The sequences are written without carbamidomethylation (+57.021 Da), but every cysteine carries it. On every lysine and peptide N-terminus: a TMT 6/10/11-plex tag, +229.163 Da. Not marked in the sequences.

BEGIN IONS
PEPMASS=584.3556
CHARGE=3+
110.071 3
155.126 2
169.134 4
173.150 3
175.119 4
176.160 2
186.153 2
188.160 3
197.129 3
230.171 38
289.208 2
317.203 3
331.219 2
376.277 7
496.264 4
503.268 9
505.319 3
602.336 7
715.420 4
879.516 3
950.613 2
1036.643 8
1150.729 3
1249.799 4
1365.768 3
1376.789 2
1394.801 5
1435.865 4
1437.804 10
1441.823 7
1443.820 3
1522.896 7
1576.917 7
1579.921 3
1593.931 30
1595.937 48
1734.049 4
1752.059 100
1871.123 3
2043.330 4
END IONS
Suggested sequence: SGEVISSKEK
P(correct): 90%
PTMs: only the fixed ones
Precursor mass error: +0.3 ppm
Intensity explained: 22%
Protein match: Neurobeachin-like protein 2 (NBEAL2, Q6ZNJ1)
Position in protein: 157-166
Organism: Homo sapiens
Fragment matches: 376.277 is y1+; 505.319 is y2+; 1036.643 is y5+; 317.203 is b1+; 503.268 is b3+; 602.336 is b4+; 715.420 is b5+; 289.208 is a1+; 230.171 is cleaved tag

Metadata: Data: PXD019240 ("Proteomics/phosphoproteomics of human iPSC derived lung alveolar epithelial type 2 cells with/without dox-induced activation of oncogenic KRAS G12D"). Species: Homo sapiens. Experimental condition: strain: iPSC line with NKX2-1 GFP and SFTPC tdTomato reporters; material: iPSC-derived alveolar epithelial type 2 cells; genotype: doxycycline-inducible KRAS G12D in AAVS1; extract: whole proteome; tmt mix: doxycycline vs vehicle. Cleavage enzyme: trypsin. Acquisition was done on Q Exactive HF-X. Fragment m/z values are singly charged equivalents where a charge could be assigned, and as recorded otherwise.